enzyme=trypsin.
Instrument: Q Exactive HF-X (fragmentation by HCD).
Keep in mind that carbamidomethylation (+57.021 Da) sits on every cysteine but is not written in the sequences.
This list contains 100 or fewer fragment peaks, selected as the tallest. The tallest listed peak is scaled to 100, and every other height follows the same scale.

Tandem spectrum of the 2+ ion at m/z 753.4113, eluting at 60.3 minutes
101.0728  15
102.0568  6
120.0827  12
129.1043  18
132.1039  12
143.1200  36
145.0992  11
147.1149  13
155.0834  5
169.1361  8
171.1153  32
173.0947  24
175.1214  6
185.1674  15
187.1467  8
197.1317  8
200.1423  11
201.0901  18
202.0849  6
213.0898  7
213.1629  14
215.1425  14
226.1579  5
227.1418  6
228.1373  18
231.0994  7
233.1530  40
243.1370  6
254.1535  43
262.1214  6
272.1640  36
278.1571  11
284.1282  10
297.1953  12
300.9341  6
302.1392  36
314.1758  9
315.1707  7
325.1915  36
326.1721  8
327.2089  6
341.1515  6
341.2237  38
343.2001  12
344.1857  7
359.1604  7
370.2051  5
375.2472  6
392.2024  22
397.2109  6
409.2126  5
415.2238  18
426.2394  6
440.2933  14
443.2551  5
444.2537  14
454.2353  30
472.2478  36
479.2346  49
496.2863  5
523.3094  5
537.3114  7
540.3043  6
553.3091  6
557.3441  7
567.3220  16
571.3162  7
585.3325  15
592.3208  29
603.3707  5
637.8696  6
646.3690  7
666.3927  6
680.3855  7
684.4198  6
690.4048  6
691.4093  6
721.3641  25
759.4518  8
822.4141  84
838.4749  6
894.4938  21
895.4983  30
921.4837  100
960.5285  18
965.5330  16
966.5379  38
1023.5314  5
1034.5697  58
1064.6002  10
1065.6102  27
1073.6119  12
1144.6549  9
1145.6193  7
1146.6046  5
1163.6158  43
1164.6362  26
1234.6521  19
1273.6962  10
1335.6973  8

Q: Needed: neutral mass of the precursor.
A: The m/z less the proton mass (1.00728), all multiplied by 2, is 1504.808 Da.

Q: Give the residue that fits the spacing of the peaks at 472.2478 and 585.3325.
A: Between the peaks lies a gap of 113.0847, matching leucine or isoleucine (L/I), for which the residue mass is 113.0841.

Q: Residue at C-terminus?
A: Lysine, written K.

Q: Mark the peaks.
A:
147.11 y1
278.16 y2
392.20 y3
479.23 y4
592.32 y5
721.36 y6
822.41 y7
921.48 y8
1034.57 y9
1163.62 y10
1234.65 y11
1335.70 y12
171.12 b2
272.16 b3
343.20 b4
472.25 b5
585.33 b6
129.10 y1-H2O
254.15 b3-H2O
325.19 b4-H2O
454.24 b5-H2O
567.32 b6-H2O
666.39 b7-H2O
143.12 a2
444.25 a5
145.10 TA-CO internal
155.08 TA-H2O internal
173.09 TA internal
187.15 LT-CO internal
197.13 LT-H2O internal
201.09 AE internal
202.08 SN internal
213.09 TE-H2O internal
215.14 LT internal
231.10 TE internal
243.14 EI internal
284.13 TAE-H2O internal
302.14 TAE internal
314.18 AEI internal
315.17 ISN internal
344.19 TEI internal
415.22 LTAE internal
443.26 EIVT internal
102.06 immonium E

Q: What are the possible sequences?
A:
- GLTAEIVTEISNMK | near certain
Apparently also in the isolation window: LVQVVAGFSPLFAR (2+, m/z 752.45): y1 175.12, b2 213.16, b3 341.22, b4 440.29, y5 603.37, y6 690.40, y8 894.49, y9 965.53, y10 1064.60